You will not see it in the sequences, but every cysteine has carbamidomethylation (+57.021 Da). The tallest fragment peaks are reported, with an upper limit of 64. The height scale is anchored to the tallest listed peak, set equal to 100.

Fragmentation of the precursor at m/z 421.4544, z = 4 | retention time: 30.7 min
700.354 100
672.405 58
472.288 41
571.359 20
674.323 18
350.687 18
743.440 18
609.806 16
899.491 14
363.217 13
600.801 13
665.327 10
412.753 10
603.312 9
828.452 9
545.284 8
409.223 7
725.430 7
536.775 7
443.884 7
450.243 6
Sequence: TSFEEW[+3.9949]AKPGHFSR 90%
Modified residues: oxidation to kynurenine on W6 | Elemental formula: C76H107N21O23 | Calculated mass: 1681.7849 Da | Intensity explained: 51% | Cleavages seen: 7 of 13 | Neutral mass: 1681.788 Da | Order not fixed by the main ion series: T1-F3, P9-H11, F12-R14
Fragment annotation:
700.354 100 y6
672.405 58 unassigned
472.288 41 unassigned
571.359 20 unassigned
674.323 18 y11++
350.687 18 unassigned
743.440 18 unassigned
609.806 16 y10++
899.491 14 y8
363.217 13 unassigned
600.801 13 y10-H2O++
665.327 10 y11-H2O++
412.753 10 unassigned
603.312 9 unassigned
828.452 9 y7
545.284 8 y9++
409.223 7 y3
725.430 7 unassigned
536.775 7 y9-NH3++
443.884 7 unassigned
450.243 6 y8++

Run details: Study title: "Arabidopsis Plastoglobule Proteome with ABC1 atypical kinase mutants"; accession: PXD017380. The sample material stems from Arabidopsis thaliana. Recorded for this sample: strain: Col-0; time: 2.5 weeks growth; medium: soil, 16 hour photoperiod. Proteins were proteolysed with trypsin. The measurements were made on Q Exactive.